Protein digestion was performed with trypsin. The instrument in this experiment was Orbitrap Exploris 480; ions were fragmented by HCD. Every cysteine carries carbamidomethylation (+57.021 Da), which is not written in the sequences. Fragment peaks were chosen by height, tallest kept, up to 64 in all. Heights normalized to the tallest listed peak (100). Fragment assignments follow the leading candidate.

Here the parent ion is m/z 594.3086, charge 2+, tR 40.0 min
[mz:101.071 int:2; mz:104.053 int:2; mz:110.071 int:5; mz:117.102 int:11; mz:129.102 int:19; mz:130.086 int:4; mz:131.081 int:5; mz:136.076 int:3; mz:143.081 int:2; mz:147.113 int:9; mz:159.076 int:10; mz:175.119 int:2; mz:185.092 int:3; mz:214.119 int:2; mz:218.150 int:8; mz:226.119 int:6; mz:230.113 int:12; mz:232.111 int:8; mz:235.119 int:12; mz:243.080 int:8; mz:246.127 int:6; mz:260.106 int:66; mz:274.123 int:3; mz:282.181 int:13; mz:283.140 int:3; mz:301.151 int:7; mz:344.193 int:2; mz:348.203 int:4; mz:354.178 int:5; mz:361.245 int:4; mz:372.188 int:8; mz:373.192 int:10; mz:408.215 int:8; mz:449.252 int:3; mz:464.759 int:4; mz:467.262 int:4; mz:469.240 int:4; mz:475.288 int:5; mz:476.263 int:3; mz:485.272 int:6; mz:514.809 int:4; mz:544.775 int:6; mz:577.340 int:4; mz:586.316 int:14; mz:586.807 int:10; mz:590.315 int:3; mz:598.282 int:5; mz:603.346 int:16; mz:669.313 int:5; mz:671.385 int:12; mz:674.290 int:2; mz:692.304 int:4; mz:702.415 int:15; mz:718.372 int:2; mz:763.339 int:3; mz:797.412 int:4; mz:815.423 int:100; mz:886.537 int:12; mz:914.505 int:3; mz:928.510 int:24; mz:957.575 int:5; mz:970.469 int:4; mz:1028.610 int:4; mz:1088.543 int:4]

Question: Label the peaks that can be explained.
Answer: 147.113 (y1), 218.150 (y2), 475.288 (y4), 590.315 (y5), 718.372 (y6), 815.423 (y7), 408.215 (y7^2), 928.510 (y8), 464.759 (y8^2), 1088.543 (y9), 544.775 (y9^2), 260.106 (b2), 373.192 (b3), 970.469 (b8), 129.102 (y1-H2O), 130.086 (y1-NH3), 797.412 (y7-H2O), 232.111 (a2), 226.119 (internal-PQ), 246.127 (internal-CI-CO), 274.123 (internal-CI), 372.188 (internal-QDK), 469.240 (internal-PQDK), 598.282 (internal-PQDKE), 101.071 (imm Q)

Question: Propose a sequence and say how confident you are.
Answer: {"VCIPQDKEAK": 0.99}

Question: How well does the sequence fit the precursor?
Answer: Error in ppm: +0.9 (calculated m/z 594.3081).

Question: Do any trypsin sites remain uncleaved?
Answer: Missed cleavage count: 1; located after K7.